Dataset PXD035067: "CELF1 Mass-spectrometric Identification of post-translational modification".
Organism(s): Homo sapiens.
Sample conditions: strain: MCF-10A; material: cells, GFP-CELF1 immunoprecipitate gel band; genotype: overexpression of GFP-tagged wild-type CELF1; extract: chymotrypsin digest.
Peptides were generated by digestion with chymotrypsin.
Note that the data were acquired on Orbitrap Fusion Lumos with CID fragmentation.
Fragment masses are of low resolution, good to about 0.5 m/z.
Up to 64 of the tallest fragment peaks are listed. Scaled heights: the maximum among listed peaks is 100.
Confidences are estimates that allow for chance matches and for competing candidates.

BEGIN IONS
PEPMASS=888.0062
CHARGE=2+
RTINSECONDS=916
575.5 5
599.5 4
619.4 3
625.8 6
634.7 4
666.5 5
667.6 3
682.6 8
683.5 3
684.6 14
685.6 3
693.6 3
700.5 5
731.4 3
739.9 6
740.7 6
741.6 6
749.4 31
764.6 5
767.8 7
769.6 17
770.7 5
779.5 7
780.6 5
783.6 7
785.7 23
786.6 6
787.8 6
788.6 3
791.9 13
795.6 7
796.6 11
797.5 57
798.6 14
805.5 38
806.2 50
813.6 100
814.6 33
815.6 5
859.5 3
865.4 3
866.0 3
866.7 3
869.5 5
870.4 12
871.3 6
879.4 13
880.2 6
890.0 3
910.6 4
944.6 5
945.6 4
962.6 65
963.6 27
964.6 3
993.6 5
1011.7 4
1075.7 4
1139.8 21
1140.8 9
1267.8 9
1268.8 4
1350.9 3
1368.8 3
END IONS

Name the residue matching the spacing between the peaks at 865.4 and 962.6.
The two peaks differ by 97.2; this matches proline (P), residue mass 97.1.

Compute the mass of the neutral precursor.
It comes to 1773.998 Da, via (m/z − 1.00728) × 2.

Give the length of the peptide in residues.
Peptide length = 15 residues.

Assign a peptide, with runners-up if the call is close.
IKRNSTIPTKQTQIF, probability 99%

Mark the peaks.
  599.5 b5
  619.4 y5-NH3
  682.6 b6-H2O
  700.5 b6
  749.4 b13++
  764.6 y6
  785.7 a7
  795.6 b7-H2O
  796.6 b7-NH3
  805.5 b14++
  813.6 b7
  814.6 b7 isotope
  865.4 y7
  879.4 parent-H2O++
  910.6 b8
  944.6 y8-H2O
  962.6 y8
  963.6 y8 isotope
  993.6 b9-H2O
  1011.7 b9
  1075.7 y9
  1139.8 b10
  1140.8 b10 isotope
  1267.8 b11
  1268.8 b11 isotope
  1350.9 b12-H2O
  1368.8 b12

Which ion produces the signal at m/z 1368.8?
The signal at m/z 1368.8 corresponds to b12, namely the first 12 residues (IKRNSTIPTKQT), charge 1+.